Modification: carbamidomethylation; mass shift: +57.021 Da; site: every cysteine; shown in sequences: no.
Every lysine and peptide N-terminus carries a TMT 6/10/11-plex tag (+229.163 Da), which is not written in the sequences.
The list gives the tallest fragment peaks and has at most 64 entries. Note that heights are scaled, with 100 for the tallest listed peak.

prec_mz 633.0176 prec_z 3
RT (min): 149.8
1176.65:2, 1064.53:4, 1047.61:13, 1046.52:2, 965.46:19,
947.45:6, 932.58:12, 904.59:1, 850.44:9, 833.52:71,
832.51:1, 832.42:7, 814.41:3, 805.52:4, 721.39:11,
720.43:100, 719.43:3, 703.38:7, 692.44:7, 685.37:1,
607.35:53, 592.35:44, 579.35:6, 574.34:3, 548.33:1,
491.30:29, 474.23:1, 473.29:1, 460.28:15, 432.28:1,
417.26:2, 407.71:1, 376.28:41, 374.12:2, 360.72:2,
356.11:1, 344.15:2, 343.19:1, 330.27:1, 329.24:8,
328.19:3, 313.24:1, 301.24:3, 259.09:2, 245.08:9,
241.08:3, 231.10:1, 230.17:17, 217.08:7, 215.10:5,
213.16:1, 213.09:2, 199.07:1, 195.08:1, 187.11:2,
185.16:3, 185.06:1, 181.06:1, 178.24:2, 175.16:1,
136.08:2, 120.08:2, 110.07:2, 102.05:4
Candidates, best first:
1. VMFLLVDEETDK (prob. 0.99)
Modified residues: only the fixed ones
Molecular formula: C80[13C]8H143N15[15N]2O26S
Precursor mass error: -0.5 ppm
Backbone bonds with an ion: 11 of 11
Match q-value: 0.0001
Protein match: PDZ domain-containing protein (PDZK1, A0ABI7ZKX1)
Position in protein: 282-293
Organism: Felis catus
Residues whose order the peaks leave open: none
Assigned peaks:
1176.65:2 [b8], 1064.53:4 [y7], 1047.61:13 [b7], 1046.52:2 [y7-H2O], 965.46:19 [y6],
947.45:6 [y6-H2O], 932.58:12 [b6], 904.59:1 [a6], 850.44:9 [y5], 833.52:71 [b5],
832.51:1 [none], 832.42:7 [y5-H2O], 814.41:3 [none], 805.52:4 [a5], 721.39:11 [y4],
720.43:100 [b4], 719.43:3 [none], 703.38:7 [y4-H2O], 692.44:7 [a4], 685.37:1 [none],
607.35:53 [b3], 592.35:44 [y3], 579.35:6 [a3], 574.34:3 [y3-H2O], 548.33:1 [none],
491.30:29 [y2], 474.23:1 [y6-H2O^2], 473.29:1 [y2-H2O], 460.28:15 [b2], 432.28:1 [a2],
417.26:2 [none], 407.71:1 [none], 376.28:41 [y1], 374.12:2 [int. DEE], 360.72:2 [none],
356.11:1 [int. DEE-H2O], 344.15:2 [int. VDE], 343.19:1 [none], 330.27:1 [none], 329.24:8 [b1],
328.19:3 [int. LVD], 313.24:1 [none], 301.24:3 [a1], 259.09:2 [int. EE], 245.08:9 [int. DE],
241.08:3 [int. EE-H2O], 231.10:1 [int. ET], 230.17:17 [whole tag], 217.08:7 [int. TD], 215.10:5 [int. VD],
213.16:1 [int. LV], 213.09:2 [int. ET-H2O], 199.07:1 [int. TD-H2O], 195.08:1 [none], 187.11:2 [int. VD-CO],
185.16:3 [int. LV-CO], 185.06:1 [none], 181.06:1 [none], 178.24:2 [none], 175.16:1 [none],
136.08:2 [none], 120.08:2 [Imm-F], 110.07:2 [none], 102.05:4 [Imm-E]

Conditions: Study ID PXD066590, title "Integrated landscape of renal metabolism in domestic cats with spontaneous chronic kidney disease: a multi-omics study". The sample was obtained from Felis catus. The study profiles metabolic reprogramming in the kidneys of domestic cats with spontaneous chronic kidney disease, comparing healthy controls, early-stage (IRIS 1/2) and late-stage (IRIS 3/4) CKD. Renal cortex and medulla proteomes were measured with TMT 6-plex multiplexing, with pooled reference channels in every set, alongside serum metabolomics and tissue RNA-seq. Experimental condition: material: kidney medulla. The enzyme used for digestion was trypsin. Measurements were performed with Orbitrap Fusion Lumos as the instrument.